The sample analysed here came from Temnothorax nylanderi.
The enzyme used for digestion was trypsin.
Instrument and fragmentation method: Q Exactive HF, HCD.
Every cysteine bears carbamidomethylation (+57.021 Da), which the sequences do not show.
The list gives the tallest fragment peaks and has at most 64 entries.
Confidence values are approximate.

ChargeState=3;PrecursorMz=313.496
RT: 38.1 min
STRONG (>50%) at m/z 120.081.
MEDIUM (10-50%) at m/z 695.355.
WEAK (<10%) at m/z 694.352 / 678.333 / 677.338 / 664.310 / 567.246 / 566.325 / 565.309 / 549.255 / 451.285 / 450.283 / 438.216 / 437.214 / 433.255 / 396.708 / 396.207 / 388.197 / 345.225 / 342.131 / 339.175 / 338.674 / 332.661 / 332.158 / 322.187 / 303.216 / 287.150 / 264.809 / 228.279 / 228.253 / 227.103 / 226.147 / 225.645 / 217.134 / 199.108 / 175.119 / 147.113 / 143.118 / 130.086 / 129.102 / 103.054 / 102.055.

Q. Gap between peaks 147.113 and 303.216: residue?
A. The spacing of 156.103 matches arginine (R), whose residue mass is 156.101.

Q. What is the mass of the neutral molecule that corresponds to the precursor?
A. The expression (m/z − 1.00728) × 3 evaluates to 937.466 Da.

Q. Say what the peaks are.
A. y1 = 147.113; y2 = 303.216; y3 = 450.283; y3++ = 225.645; y4 = 565.309; y5 = 694.352; y6++ = 396.207; y1-H2O = 129.102; y1-NH3 = 130.086; y3-NH3 = 433.255; y5-H2O++ = 338.674; a2 = 217.134; int. PE-CO = 199.108; int. PE = 227.103; int. PED = 342.131; E immonium = 102.055; F immonium = 120.081

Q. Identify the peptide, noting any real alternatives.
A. FPEDFRK
Probability: 99%

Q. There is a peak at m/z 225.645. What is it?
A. The signal at m/z 225.645 corresponds to y3++, namely the last 3 residues (FRK), charge 2+.